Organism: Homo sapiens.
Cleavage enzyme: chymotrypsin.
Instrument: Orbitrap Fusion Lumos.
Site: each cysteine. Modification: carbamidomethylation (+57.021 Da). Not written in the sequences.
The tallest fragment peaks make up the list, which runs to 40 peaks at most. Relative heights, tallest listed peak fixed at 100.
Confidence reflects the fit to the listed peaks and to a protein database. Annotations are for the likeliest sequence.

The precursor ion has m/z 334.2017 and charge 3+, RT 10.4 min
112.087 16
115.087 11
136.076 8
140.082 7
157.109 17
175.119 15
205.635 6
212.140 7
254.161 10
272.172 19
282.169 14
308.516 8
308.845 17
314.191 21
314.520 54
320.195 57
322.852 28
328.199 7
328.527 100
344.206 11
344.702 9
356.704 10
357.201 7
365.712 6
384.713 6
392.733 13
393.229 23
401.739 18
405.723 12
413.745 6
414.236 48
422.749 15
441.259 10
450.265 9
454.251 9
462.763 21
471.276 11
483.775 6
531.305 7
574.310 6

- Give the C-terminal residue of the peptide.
  Residue: arginine (R).

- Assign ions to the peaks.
  175.119 y(1) +R, 272.172 y(2) +P, 422.749 y(6)²⁺, 282.169 y(6)³⁺, 254.161 b(2) +RP, 205.635 b(3)²⁺ +R, 413.745 b(6)²⁺ +YRP, 157.109 y(1)-H2O, 574.310 y(4)-NH3, 365.712 y(5)-NH3²⁺, 414.236 y(6)-NH3²⁺, 356.704 b(5)-NH3²⁺, 328.199 p-H2O³⁺, 328.527 p-NH3³⁺, 112.087 immonium R-NH3, 136.076 immonium Y

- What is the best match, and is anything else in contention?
  #1 RPRYRPR (85%)